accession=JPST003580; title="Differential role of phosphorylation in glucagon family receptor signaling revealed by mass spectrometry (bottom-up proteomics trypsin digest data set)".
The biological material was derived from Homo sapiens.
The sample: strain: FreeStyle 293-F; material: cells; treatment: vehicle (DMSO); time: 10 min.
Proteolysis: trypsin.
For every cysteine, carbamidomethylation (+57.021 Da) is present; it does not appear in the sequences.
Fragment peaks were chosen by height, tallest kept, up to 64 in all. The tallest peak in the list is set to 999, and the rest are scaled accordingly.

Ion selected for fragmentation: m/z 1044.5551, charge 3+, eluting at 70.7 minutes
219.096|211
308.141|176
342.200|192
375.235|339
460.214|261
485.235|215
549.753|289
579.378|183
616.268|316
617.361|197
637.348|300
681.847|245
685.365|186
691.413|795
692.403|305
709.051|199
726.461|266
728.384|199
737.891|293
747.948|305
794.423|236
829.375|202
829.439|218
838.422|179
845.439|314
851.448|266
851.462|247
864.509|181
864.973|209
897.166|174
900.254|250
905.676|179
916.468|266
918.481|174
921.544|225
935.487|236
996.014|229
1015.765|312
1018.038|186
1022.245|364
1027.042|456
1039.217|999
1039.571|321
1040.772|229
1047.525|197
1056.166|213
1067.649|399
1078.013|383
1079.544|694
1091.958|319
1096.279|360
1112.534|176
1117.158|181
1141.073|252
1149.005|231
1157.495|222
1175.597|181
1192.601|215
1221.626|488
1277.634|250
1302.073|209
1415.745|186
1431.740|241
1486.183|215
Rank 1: LVHDLLPPEVCSLLNPAAIYANNEISLR
Confidence: 0.90
Elemental formula: C140H227N37O42S | Matched intensity: 24% | Protein: Isoform 2 of 5'-nucleotidase domain-containing protein 2 (NT5DC2, Q9H857-2) | Neutral mass: 3130.643 Da | Order not fixed by the main ion series: L1-L6, P7-N15, P16-I19, E24-I25, S26-R28
Annotation: b6 691.413; y9 1079.544; b19^2 1027.042; y3 375.235; y7 845.439; y8 916.468; y13 1431.740; b22-17^2 1192.601; b13-18^2 728.384; y5 617.361; internal-DLL 342.200; b19-18^2 1018.038; y10-17 1175.597